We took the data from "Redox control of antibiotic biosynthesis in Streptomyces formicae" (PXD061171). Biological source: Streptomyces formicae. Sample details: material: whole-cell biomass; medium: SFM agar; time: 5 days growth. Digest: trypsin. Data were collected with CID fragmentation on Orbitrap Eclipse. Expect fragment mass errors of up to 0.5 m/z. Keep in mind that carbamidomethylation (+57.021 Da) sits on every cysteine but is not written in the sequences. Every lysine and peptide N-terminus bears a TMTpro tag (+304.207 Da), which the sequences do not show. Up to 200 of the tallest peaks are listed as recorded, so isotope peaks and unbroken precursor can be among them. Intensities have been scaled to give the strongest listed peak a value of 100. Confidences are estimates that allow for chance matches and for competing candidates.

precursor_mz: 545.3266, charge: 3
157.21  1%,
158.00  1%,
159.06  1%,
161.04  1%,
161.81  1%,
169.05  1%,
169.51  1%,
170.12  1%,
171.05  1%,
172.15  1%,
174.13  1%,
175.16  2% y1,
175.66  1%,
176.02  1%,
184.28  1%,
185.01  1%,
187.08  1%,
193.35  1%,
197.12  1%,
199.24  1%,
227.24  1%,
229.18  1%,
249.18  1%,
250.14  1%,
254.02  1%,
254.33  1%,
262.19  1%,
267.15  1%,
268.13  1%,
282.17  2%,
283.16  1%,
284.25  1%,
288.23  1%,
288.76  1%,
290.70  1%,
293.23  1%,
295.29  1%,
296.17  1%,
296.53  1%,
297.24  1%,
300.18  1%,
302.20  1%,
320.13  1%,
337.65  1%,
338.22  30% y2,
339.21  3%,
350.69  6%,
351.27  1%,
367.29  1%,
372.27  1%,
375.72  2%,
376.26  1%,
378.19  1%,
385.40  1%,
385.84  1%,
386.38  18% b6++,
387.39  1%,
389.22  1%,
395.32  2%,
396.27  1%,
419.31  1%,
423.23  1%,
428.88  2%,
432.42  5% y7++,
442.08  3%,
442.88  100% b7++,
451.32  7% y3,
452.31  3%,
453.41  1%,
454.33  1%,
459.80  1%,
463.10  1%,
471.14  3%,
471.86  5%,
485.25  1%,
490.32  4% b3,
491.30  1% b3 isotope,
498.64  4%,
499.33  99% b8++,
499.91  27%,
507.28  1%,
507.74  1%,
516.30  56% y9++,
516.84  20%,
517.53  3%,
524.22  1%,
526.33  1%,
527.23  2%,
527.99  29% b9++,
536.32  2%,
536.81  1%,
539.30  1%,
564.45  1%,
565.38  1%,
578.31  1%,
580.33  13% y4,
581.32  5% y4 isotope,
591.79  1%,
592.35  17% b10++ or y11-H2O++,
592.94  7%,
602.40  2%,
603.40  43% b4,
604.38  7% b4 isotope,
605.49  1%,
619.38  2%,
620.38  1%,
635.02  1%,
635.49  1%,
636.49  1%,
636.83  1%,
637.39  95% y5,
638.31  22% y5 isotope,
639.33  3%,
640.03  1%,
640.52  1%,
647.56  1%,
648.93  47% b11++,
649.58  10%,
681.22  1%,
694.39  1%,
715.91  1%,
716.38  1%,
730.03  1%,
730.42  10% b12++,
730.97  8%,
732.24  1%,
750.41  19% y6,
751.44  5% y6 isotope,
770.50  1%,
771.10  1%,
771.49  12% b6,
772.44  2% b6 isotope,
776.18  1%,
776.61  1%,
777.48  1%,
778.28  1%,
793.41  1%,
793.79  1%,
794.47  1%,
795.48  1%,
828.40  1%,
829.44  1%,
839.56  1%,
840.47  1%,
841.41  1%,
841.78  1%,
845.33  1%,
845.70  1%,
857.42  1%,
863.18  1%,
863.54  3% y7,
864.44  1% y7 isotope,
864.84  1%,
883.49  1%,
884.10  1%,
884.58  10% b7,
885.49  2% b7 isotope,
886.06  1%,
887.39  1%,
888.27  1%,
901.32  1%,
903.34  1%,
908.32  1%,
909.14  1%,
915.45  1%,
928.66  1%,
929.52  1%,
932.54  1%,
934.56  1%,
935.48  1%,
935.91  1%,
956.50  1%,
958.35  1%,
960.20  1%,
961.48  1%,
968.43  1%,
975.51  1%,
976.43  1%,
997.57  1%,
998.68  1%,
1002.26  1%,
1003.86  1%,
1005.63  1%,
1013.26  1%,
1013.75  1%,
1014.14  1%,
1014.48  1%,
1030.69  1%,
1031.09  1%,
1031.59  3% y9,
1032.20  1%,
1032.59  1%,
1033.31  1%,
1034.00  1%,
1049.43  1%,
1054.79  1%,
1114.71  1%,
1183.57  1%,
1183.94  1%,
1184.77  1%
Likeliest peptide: AGGIPALLGELYR
Confidence in the match: 0.65
Other contenders: AGGIPAILGELYR (0.30)